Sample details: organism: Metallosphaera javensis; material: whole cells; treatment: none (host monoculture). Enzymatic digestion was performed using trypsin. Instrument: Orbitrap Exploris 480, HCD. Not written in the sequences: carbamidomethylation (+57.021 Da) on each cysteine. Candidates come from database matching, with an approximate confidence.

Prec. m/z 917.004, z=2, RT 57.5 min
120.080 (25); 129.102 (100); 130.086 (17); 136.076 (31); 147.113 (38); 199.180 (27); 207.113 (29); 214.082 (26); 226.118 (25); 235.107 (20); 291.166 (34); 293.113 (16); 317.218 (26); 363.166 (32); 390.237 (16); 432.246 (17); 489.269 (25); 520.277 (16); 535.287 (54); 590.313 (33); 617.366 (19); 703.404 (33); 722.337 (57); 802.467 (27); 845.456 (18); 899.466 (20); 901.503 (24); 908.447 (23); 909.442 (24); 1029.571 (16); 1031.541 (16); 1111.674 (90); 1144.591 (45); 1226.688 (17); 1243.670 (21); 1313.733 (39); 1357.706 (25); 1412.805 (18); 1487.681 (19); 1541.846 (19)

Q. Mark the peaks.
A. y1-H2O (129.102) | y1-NH3 (130.086) | imm(Y) (136.076) | y1 (147.113) | internal-YE (293.113) | y3 (317.218) | y4 (432.246) | y5 (489.269) | b4 (520.277) | y6 (590.313) | y7 (703.404) | b6 (722.337) | y8 (802.467) | b9 (1031.541) | y11 (1111.674) | y12 (1226.688) | y13 (1313.733) | y14 (1412.805) | y15 (1541.846)

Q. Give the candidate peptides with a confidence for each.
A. KYEVSDPVIVLTGN(+0.98)GLK, very high